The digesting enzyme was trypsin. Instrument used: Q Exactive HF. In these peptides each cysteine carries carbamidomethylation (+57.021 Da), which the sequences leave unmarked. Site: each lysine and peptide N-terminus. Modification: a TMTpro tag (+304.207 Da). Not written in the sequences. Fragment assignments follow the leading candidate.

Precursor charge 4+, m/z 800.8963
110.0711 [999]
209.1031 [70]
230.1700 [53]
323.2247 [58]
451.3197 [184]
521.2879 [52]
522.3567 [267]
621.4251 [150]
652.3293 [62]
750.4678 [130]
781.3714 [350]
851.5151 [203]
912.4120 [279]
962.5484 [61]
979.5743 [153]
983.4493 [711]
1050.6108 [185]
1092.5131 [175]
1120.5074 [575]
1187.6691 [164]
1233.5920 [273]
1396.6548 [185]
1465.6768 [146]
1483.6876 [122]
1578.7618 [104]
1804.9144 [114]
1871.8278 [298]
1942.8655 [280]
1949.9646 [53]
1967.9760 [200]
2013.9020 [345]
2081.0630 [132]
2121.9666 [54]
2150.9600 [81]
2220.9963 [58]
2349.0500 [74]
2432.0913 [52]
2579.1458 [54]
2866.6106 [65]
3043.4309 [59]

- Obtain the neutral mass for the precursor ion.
  Mass (neutral) 3199.556 Da, computed as (m/z − 1.00728) × 4.

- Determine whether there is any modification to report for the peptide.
  No.

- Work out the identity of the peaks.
  451.3197 -> y1 +K, 522.3567 -> y2 +A, 621.4251 -> y3 +V, 750.4678 -> y4 +E, 851.5151 -> y5 +T, 979.5743 -> y6 +Q, 1050.6108 -> y7 +A, 1187.6691 -> y8 +H, 1804.9144 -> y14, 1967.9760 -> y15 +Y, 2081.0630 -> y16 +L, 521.2879 -> b2 +SE, 652.3293 -> b3 +M, 781.3714 -> b4 +E, 912.4120 -> b5 +M, 983.4493 -> b6 +A, 1120.5074 -> b7 +H, 1233.5920 -> b8 +L, 1396.6548 -> b9 +Y, 1483.6876 -> b10 +S, 1871.8278 -> b13 +LCD, 1942.8655 -> b14 +A, 2013.9020 -> b15 +A, 2150.9600 -> b16 +H, 962.5484 -> y6-NH3, 1949.9646 -> y15-H2O, 1465.6768 -> b10-H2O, 1578.7618 -> b11-H2O, 1092.5131 -> a7, 209.1031 -> int(AH), 110.0711 -> H immonium

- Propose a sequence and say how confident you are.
  SEMEMAHLYSLCDAAHAQTEVAK
Assignment confidence: 99%

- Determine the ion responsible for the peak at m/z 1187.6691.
  m/z 1187.6691: y8, the last 8 residues (HAQTEVAK), charge 1+.

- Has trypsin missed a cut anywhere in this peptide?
  Missed cleavages: none.